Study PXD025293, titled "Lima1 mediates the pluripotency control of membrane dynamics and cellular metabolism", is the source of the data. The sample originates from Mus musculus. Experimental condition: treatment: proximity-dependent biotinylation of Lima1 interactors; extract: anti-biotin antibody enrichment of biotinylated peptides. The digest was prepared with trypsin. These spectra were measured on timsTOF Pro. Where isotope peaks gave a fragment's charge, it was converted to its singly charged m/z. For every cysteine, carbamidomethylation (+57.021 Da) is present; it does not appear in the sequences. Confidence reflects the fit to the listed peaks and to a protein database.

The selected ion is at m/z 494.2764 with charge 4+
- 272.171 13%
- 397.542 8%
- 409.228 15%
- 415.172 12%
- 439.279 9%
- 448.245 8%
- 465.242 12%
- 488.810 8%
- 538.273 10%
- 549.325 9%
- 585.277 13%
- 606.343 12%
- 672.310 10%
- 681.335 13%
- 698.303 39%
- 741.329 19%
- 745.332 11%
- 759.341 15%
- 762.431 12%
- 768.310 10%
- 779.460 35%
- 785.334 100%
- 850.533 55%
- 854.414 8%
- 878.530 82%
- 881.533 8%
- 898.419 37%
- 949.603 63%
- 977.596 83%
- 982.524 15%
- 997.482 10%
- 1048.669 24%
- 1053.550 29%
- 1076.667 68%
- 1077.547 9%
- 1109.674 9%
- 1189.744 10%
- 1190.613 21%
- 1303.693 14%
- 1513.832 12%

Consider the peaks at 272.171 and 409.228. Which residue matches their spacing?
A residue mass of 137.059, that of histidine (H), matches the observed gap of 137.057.

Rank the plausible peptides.
- RRPGVGVGVVVLSCEHPR	99%

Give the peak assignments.
- y6, 785.334
- b10, 977.596
- b9, 878.530
- b11, 1076.667
- a10, 949.603
- a9, 850.533
- y5, 698.303
- y7, 898.419
- b8, 779.460
- a11, 1048.669
- y3, 409.228
- y2, 272.171
- b6-NH3, 606.343
- b8-NH3, 762.431
- y6-NH3, 768.310
- y8, 997.482
- b12, 1189.744
- y4, 538.273
- b5-NH3, 549.325

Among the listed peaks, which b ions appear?
b8, b9, b10, b11 and b12.

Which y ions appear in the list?
y2, y3, y4, y5, y6, y7 and y8.

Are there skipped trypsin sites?
Missed sites: 1, after R1.

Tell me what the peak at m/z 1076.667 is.
The peak at m/z 1076.667 is assigned to b11, which represents the first 11 residues (RRPGVGVGVVV), charge 1+.